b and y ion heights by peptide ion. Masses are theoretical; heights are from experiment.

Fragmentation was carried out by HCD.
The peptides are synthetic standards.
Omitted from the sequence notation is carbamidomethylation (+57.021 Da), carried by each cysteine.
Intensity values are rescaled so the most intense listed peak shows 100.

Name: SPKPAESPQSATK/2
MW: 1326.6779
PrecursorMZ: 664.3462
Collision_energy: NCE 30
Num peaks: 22
147.1128 3 y1
185.0921 17 b2
248.1605 5 y2
313.1870 30 b3
319.1976 1 y3
406.2296 4 y4
410.2398 2 b4
481.2769 1 b5
508.2564 8 y10++
572.3038 53 y11++
610.3195 4 b6
620.8303 4 y12++
631.3409 7 y6
697.3515 2 b7
718.3730 9 y7
847.4156 4 y8
918.4527 7 y9
922.4629 1 b9
1015.5055 100 y10
1080.5320 3 b11
1143.6005 7 y11
1181.5797 2 b12

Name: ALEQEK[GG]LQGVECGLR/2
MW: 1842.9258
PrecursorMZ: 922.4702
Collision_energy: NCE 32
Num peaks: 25
175.1190 14 y1
185.1284 21 b2
288.2030 2 y2
314.1711 10 b3
345.2245 9 y3
442.2296 8 b4
505.2551 25 y4
571.2722 12 b5
634.2977 39 y5
637.3377 2 y10++
701.8590 2 y11++
733.3661 12 y6
790.3876 100 y7
813.4101 8 b6
830.4096 3 y13++
835.4143 2 b14++
918.4462 89 y8
926.4942 6 b7
1031.5303 94 y9
1054.5527 2 b8
1210.6426 3 b10
1273.6681 37 y10
1402.7107 25 y11
1530.7693 8 y12
1659.8119 4 y13

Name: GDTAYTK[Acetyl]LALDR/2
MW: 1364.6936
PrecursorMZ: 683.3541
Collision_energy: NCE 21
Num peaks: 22
175.1190 11 y1
274.1034 23 b3
290.1459 39 y2
345.1405 34 b4
403.2299 43 y3
429.7558 3 y7++
474.2671 56 y4
508.2038 32 b5
511.2875 17 y8++
546.8060 4 y9++
587.3511 46 y5
597.3299 22 y10++
609.2515 10 b6
654.8433 9 y11++
757.4567 41 y6
779.3570 17 b7
858.5043 100 y7
892.4411 21 b8
963.4782 24 b9
1021.5677 95 y8
1076.5623 14 b10
1092.6047 19 y9

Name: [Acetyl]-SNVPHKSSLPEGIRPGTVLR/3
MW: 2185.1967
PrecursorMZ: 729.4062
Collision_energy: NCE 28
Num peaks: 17
175.1190 9 y1
244.0928 12 b2
343.1612 10 b3
484.8036 14 y9++
545.2880 3 b10++
577.2729 3 b5
597.8513 5 y11++
642.3933 3 y6
697.9094 7 y13++
705.3679 5 b6
741.4254 38 y14++
772.9126 2 b14++
805.4728 28 y15++
874.0023 12 y16++
922.5287 100 y17++
1006.5498 3 b19++
1218.6113 2 b11

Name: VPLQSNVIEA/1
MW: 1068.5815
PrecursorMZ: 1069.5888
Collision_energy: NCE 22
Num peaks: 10
438.2711 14 b4
525.3031 9 b5
632.3250 2 y6
639.3461 24 b6
738.4145 93 b7
760.3835 7 y7
851.4985 100 b8
873.4677 4 y8
970.5204 10 y9
980.5411 74 b9

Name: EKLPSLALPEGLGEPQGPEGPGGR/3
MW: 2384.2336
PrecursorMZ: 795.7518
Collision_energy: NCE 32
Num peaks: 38
175.1190 2 y1
222.1217 1 y5++
232.1404 2 y2
258.1448 5 b2
289.1619 1 y3
335.1694 7 y7++
363.6801 3 y8++
370.2211 4 b7++
371.2289 16 b3
386.2146 12 y4
427.7094 4 y9++
443.2361 34 y5
476.2358 100 y10++
568.3215 2 b11++
572.2787 5 y6
653.3743 2 b13++
654.3206 2 y14++
668.3978 4 b6
669.3315 26 y7
717.8956 1 b14++
726.3529 64 y8
739.4349 11 b7
767.3682 16 y16++
823.9103 2 y17++
852.5189 19 b8
854.4115 9 y9
951.4643 89 y10
1064.5553 2 y22++
1078.6143 2 b10
1080.5068 4 y11
1135.6357 6 b11
1137.5283 16 y12
1248.7198 2 b12
1250.6124 2 y13
1305.7413 3 b13
1307.6339 4 y14
1434.7838 10 b14
1533.7292 4 y16

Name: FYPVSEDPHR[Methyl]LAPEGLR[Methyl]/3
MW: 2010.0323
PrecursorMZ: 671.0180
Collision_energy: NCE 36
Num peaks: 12
189.1346 9 y1
311.1390 4 b2
359.2401 7 y3
585.3355 6 y5
587.3462 100 y10++
644.8597 6 y11++
656.3726 4 y6
709.3810 3 y12++
752.8970 45 y13++
769.4567 5 y7
802.4312 20 y14++
850.9576 37 y15++